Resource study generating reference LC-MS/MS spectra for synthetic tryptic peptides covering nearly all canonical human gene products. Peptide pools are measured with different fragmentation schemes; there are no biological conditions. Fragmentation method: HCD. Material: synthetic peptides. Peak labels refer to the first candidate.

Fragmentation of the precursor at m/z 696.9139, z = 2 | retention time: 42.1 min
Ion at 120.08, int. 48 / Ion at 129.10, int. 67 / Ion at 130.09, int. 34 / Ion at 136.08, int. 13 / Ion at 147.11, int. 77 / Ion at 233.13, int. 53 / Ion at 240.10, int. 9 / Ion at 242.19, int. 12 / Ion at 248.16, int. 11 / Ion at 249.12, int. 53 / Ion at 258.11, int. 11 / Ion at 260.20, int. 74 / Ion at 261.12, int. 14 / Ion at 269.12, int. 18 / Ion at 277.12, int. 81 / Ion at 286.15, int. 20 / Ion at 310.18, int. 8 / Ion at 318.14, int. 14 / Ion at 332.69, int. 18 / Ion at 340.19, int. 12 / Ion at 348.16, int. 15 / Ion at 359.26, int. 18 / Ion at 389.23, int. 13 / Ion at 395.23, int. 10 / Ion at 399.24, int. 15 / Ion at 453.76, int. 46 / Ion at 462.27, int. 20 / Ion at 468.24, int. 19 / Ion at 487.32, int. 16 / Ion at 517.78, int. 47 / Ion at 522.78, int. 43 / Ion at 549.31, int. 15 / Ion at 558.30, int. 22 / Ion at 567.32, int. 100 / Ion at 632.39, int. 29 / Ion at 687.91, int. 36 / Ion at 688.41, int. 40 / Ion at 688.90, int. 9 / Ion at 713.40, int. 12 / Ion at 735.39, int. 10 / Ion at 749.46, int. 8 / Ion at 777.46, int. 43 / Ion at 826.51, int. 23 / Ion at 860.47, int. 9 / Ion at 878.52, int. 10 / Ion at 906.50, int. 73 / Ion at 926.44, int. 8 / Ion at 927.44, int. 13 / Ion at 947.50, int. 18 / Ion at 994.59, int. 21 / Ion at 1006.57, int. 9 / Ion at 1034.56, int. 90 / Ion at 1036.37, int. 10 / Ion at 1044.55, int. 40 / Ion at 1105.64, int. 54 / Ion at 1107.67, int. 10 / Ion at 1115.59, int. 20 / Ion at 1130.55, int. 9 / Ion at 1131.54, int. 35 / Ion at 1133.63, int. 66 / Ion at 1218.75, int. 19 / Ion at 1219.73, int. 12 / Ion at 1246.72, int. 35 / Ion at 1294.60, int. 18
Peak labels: 129.10 -> y1-H2O, 130.09 -> y1-NH3, 147.11 -> y1, 240.10 -> internal EQ-H2O, 242.19 -> y2-H2O, 258.11 -> internal EQ, 260.20 -> y2, 269.12 -> b2-NH3, 286.15 -> b2, 332.69 -> b6++, 340.19 -> internal PLE, 359.26 -> y3, 389.23 -> b7++, 399.24 -> b3, 453.76 -> b8++, 468.24 -> internal PLEQ, 487.32 -> y4, 517.78 -> b9++, 549.31 -> b5-H2O, 567.32 -> b5, 632.39 -> y11++, 687.91 -> precursor-H2O++, 688.41 -> precursor-H2O++ 13C, 749.46 -> a7, 777.46 -> b7, 826.51 -> y7, 878.52 -> a8, 906.50 -> b8, 994.59 -> y9, 1006.57 -> a9, 1034.56 -> b9, 1105.64 -> a10, 1107.67 -> y10, 1133.63 -> b10, 1246.72 -> b11
Peptide call: ERLPAPLEQVLK - very strong, 99%
Mods: none; Elemental formula: C63H109N17O18; Theoretical neutral mass: 1391.8136 Da; Bond coverage: 10 of 11; Precursor neutral mass: 1391.813 Da; Order not shown by the fragments: P4-A5